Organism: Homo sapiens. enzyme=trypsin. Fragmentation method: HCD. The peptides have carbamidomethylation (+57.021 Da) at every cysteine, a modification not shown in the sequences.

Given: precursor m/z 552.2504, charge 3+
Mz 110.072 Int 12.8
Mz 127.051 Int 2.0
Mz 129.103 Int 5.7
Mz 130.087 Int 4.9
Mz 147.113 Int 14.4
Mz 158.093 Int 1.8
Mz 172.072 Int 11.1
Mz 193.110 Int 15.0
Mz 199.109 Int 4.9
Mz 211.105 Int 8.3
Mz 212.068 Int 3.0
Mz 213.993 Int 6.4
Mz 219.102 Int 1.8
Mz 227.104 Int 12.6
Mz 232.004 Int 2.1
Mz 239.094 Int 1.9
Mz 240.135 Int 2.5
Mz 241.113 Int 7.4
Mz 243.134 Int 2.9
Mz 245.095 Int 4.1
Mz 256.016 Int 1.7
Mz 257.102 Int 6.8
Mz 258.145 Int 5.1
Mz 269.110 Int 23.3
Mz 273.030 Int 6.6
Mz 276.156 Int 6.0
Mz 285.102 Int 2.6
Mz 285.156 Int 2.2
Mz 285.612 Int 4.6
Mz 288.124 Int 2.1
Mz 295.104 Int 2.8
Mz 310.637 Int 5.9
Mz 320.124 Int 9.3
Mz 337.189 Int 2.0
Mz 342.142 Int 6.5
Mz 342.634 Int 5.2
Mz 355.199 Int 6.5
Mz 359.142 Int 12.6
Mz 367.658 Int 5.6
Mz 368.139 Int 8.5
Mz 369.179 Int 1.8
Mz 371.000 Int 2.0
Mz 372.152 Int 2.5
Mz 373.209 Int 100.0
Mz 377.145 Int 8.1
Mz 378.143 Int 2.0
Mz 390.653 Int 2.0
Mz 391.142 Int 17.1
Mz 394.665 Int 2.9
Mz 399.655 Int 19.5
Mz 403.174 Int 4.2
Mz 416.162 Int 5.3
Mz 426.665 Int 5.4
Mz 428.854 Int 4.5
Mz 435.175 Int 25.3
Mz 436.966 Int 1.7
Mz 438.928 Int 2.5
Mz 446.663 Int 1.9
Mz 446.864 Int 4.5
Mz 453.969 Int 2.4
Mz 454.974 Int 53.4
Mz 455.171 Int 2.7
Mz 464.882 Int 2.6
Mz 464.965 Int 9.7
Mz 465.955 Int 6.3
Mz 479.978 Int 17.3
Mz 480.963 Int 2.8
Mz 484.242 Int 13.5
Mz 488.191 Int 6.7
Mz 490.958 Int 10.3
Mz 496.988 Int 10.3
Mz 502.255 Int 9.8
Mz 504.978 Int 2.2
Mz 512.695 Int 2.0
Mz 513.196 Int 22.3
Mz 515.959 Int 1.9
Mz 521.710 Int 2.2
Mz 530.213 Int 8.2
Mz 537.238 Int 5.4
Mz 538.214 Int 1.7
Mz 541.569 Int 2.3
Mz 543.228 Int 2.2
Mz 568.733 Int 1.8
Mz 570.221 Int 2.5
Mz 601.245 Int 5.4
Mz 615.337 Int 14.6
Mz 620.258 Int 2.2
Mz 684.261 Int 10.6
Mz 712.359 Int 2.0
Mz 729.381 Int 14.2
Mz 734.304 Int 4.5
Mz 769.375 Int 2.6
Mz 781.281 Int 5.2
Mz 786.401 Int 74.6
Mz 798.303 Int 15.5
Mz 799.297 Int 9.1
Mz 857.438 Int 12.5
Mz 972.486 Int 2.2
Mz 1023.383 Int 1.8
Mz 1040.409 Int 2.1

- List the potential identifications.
  1. HMPM[+15.9949]GNNAGNLEPEK (probable)
2. HM[+15.9949]PMGNNAGNLEPEK (outside chance)
The site of the modification is ambiguous.

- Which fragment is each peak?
  110.07 imm H
129.10 y1-18
130.09 y1-17
147.11 y1
172.07 internal GN
199.11 internal EP-28
227.10 internal EP
241.11 a2
243.13 internal LE
245.10 internal PM[+15.9949]
257.10 b4^2+
258.15 y2-18
269.11 b2
276.16 y2
285.16 internal GNL
285.61 b5^2+
342.63 b6^2+
355.20 y3-18
373.21 y3
390.65 b7-18^2+
391.14 b7-17^2+
399.66 b7^2+
416.16 internal PM[+15.9949]GN
426.67 b8-17^2+
435.18 b8^2+
455.17 b9-17^2+
484.24 y4-18
502.26 y4
513.20 b4
568.73 b11-17^2+
570.22 b5
601.25 internal PM[+15.9949]GNNA
615.34 y5
620.26 b6-64
684.26 b6
712.36 y6-17
729.38 y6
734.30 b7-64
769.38 y7-17
781.28 b7-17
786.40 y7
798.30 b7
857.44 y8
1023.38 b10-17
1040.41 b10

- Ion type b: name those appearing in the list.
  b2, b4, b5, b6, b7, b8 and b10.

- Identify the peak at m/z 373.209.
  The peak at m/z 373.209 belongs to y3, i.e. the last 3 residues (PEK), charge 1+.

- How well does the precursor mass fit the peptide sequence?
  The calculated value is m/z 552.2486, and the resulting error is +3.3 ppm.

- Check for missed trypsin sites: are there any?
  Count: 0.